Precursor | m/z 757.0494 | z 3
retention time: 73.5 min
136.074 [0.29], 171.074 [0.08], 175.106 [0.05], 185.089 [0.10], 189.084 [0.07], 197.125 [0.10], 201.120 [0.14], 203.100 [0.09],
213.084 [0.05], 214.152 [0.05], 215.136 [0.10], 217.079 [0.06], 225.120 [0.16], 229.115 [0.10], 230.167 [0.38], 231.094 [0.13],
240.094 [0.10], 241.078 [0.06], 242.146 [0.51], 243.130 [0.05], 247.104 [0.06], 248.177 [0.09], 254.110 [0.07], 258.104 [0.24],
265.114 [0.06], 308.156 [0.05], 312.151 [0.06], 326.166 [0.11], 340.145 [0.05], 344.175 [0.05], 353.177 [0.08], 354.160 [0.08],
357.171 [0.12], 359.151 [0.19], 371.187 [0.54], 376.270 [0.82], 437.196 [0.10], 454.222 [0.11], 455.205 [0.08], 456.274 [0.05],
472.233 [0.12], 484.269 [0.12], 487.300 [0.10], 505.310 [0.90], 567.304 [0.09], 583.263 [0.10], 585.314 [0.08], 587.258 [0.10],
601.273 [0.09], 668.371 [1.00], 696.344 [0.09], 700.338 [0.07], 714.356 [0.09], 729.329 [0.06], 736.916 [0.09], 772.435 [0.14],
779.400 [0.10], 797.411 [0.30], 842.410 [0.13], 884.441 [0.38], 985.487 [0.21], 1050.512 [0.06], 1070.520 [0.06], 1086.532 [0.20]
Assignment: IQEITEQLDITTSEYEK[TMT6plex]
Chance of being right: 99%
Could also be: none close
Mods: a TMT 6/10/11-plex tag on K17
Formula: C96[13C]4H162N21[15N]O37
Calculated mass: 2268.1576 Da
Precursor mass error: -13.7 ppm
Intensity explained: 86%
Backbone bonds with an ion: 14 of 16
Protein match: 60 kDa heat shock protein, mitochondrial (Hspd1, P63038)
Position in protein: 371-387
Organism: Mus musculus
Precursor neutral mass: 2268.126 Da
Stretches of unproven order: I1-Q2, L8-D9
Peaks accounted for: 668.371 y3, 505.310 y2, 376.270 y1, 371.187 b3, 242.146 b2, 884.441 y5, 230.167 tag ion, 797.411 y4, 136.074 Imm-Y, 258.104 int. QE, 985.487 y6, 1086.532 y7, 359.151 int. TEQ, 225.120 b2-17, 201.120 int. LD-28, 231.094 int. TE, 842.410 b7, 357.171 int. QLD, 472.233 int. QEIT, 484.269 b4, 326.166 int. EIT-18, 240.094 int. QE-18, 185.089 int. TT-18, 215.136 int. IT, 197.125 int. IT-18, 779.400 y4-18, 487.300 y2-18, 229.115 int. LD, 714.356 b6, 696.344 b6-18, 203.100 int. TT, 567.304 b5-18, 171.074 int. TS-18, 585.314 b5, 353.177 b3-18, 354.160 b3-17, 189.084 int. TS, 217.079 int. SE, 1070.520 b9, 213.084 int. TE-18, 175.106 int. TT-28, 344.175 int. EIT, 214.152 a2, 243.130 int. EI, 456.274 a4

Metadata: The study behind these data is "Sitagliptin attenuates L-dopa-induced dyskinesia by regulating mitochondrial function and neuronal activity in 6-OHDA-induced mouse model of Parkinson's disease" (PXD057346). The specimen is from Mus musculus. The enzyme used for digestion was trypsin. The instrument in this experiment was Orbitrap Exploris 240; ions were fragmented by HCD.